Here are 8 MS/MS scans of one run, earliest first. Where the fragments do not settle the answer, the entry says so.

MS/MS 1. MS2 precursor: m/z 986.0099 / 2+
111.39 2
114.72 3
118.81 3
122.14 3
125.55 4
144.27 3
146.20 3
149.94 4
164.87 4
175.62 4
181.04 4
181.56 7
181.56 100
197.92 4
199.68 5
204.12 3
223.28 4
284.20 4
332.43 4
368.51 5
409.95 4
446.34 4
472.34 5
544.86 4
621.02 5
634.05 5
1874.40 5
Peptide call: no confident match

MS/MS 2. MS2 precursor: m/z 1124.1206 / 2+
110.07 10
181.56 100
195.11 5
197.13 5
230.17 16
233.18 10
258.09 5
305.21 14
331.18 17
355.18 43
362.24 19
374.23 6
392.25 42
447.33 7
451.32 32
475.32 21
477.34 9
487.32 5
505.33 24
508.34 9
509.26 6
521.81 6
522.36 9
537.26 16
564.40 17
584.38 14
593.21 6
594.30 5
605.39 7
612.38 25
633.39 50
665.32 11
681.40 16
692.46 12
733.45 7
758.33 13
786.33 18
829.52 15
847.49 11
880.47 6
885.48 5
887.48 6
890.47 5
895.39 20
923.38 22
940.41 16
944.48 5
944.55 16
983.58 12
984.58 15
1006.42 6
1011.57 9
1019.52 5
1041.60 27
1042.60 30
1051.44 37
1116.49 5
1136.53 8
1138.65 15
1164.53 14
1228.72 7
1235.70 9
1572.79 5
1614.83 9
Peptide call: (tmtpro)-LSQVPDPPDNMNLAK(tmtpro)
Conf.: likely
Lower-ranked matches: (tmtpro)-SLQVPDPPDNMNLAK(tmtpro) (long shot)
Assigned peaks (best match):
ion	m/z
tag ion	305.21
y1	451.32
a2	477.34
b2-H2O	487.32
b2	505.33
y2	522.36
a3	605.39
b3	633.39
b5	829.52
b6	944.55
b7	1041.60
b7 isotope	1042.60
b8	1138.65
y12	1614.83

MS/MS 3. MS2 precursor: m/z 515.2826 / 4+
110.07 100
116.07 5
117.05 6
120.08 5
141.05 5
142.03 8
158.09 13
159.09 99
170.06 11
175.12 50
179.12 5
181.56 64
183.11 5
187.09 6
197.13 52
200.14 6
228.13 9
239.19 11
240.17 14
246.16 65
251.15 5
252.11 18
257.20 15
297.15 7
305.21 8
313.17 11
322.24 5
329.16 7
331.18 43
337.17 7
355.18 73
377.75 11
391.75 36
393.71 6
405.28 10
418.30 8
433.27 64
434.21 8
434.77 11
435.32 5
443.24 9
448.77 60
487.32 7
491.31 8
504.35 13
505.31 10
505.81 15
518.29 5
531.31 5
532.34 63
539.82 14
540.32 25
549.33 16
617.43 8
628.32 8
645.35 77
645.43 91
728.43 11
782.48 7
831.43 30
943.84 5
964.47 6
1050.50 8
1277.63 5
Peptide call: no peptide assigned

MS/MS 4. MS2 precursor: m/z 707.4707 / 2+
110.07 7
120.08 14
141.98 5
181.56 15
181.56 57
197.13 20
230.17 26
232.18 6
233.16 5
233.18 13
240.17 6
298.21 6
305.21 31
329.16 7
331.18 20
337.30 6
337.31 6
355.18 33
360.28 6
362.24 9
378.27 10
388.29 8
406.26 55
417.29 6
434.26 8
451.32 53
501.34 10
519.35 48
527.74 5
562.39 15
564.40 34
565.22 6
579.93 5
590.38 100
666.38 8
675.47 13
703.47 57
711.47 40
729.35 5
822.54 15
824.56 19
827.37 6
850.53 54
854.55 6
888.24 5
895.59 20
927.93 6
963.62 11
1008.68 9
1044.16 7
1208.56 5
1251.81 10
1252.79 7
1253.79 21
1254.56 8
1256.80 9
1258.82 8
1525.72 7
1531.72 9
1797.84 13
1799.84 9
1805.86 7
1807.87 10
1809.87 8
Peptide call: (tmtpro)-TIALFLK(tmtpro)
Conf.: toss-up
Lower-ranked matches: (tmtpro)-TIAFLLK(tmtpro) (long shot)
Assigned peaks (best match):
ion	m/z
immonium F	120.08
int IAL	298.21
tag ion	305.21
a1	378.27
b1	406.26
y1	451.32
b2-H2O	501.34
b2	519.35
a3	562.39
y2	564.40
b3	590.38
a4	675.47
b4	703.47
y3	711.47
a5	822.54
y4	824.56
b5	850.53
y5	895.59
b6	963.62
y6	1008.68

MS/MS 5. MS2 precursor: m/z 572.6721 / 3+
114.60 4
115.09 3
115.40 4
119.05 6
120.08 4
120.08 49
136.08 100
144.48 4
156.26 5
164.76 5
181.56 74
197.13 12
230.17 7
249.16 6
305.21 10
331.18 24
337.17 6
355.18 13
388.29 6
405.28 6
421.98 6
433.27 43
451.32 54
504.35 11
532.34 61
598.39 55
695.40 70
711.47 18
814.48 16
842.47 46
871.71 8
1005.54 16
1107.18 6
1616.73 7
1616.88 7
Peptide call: (tmtpro)-QVYFYLFK(tmtpro)
Conf.: near certain
Modified residues: a TMTpro tag on the N-terminus and a TMTpro tag on K8 | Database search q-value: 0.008
Assigned peaks:
ion	m/z
immonium F	120.08
immonium Y	136.08
tag ion	305.21
a1	405.28
b1	433.27
y1	451.32
a2	504.35
b2	532.34
y2	598.39
b3	695.40
y3	711.47
a4	814.48
b4	842.47
b5	1005.54

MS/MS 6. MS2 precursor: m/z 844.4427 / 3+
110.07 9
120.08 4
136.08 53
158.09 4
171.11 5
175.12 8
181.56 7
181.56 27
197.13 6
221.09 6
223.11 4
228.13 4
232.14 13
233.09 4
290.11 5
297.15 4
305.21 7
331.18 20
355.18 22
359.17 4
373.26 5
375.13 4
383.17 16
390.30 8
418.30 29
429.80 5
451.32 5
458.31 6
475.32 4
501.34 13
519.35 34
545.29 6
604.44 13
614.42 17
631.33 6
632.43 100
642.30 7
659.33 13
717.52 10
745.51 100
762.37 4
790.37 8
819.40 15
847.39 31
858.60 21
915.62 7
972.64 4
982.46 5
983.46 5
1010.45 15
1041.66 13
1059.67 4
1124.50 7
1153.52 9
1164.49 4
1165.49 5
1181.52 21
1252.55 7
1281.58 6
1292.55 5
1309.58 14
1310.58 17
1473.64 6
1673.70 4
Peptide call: unassigned

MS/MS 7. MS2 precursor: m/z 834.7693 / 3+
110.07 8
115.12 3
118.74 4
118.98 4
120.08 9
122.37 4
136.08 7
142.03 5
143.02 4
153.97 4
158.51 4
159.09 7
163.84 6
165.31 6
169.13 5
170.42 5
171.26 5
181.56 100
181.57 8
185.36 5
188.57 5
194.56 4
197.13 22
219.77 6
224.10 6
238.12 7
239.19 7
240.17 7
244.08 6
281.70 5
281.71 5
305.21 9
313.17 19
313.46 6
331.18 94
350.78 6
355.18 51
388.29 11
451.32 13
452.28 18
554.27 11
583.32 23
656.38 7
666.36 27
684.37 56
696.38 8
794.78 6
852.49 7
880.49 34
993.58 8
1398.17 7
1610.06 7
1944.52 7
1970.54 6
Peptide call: none found

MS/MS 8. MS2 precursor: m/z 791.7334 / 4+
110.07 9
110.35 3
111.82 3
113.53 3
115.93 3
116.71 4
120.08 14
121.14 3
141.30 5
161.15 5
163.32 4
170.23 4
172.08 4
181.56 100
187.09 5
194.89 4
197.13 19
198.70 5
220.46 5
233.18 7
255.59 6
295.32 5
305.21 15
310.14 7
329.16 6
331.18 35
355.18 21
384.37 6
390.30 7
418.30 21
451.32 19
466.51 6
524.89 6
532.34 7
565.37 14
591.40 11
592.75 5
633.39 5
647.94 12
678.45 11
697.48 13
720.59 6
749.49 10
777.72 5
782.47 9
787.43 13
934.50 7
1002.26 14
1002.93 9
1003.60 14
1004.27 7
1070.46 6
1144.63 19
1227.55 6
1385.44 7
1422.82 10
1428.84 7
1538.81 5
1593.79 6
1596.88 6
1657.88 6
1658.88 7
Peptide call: (tmtpro)-LFLAK(tmtpro)LVINTEEVFRPYAK(tmtpro)
Conf.: near certain
Modified residues: a TMTpro tag on the N-terminus, a TMTpro tag on K5 and a TMTpro tag on K19 | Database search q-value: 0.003
Assigned peaks:
ion	m/z
immonium F	120.08
tag ion	305.21
a1	390.30
b1	418.30
y1	451.32
b2	565.37
b5 2+	591.40
b6 2+	647.94
b3	678.45
b7 2+	697.48
b4	749.49
y4	782.47
y11	1657.88
y11 isotope	1658.88

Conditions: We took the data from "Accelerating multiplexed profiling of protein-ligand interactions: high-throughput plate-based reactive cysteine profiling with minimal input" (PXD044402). Taxonomy: Homo sapiens. HEK293T lysate (10–20 µg) treated with compounds (50 µM, 1 h), DBIA probe labelling, SP3 one-pot digestion (Lys-C/trypsin), TMT 18-plex labelling, streptavidin enrichment of probe-labelled cysteine peptides, fractionation, Orbitrap Eclipse LC-MS/MS. Recorded for this sample: strain: HEK293T; material: cell lysate; extract: DBIA-labelled cysteine peptides, streptavidin enrichment. The protease here was trypsin. These are HCD spectra acquired on Orbitrap Eclipse.